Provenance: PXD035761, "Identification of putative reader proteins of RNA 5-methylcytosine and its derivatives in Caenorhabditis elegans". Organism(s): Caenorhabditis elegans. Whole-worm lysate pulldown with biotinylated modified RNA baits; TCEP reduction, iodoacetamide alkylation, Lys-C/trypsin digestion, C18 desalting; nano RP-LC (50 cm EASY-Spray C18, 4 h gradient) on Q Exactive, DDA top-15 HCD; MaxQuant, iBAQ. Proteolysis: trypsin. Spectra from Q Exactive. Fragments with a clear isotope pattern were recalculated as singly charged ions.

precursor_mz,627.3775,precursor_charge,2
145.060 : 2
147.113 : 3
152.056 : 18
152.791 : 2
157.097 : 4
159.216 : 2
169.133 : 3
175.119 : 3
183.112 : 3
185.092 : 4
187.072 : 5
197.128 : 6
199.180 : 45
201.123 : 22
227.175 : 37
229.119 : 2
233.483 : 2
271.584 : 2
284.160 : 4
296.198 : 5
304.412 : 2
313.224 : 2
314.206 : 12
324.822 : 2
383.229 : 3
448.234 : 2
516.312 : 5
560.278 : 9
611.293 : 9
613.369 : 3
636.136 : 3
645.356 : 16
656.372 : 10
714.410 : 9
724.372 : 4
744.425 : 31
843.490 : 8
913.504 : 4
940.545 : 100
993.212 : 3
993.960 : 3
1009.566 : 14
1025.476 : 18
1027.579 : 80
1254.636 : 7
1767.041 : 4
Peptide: ILSPVVEIQQK, almost certain
PTMs: none
Elemental formula: C57H100N14O17
Monoisotopic mass: 1252.7391 Da
Precursor mass error: +1.1 ppm
Matched intensity: 76%
Backbone bonds with an ion: 7 of 10
Source protein: RRM domain-containing protein (CELE_W05F2.6, Q9TYT7)
Position in protein: 246-256
Measured neutral mass: 1252.740 Da
Order taken from the database: I8-Q10
Ion assignments:
* 147.113 = y1
* 157.097 = internal SP-CO
* 169.133 = internal PV-CO
* 183.112 = internal LS-H2O
* 185.092 = internal SP
* 197.128 = internal PV
* 199.180 = a2
* 201.123 = internal LS
* 227.175 = b2
* 229.119 = internal VE
* 284.160 = internal SPV
* 296.198 = b3-H2O
* 314.206 = b3
* 383.229 = internal SPVV
* 516.312 = y4
* 645.356 = y5
* 744.425 = y6
* 843.490 = y7
* 940.545 = y8
* 1009.566 = y9-H2O
* 1027.579 = y9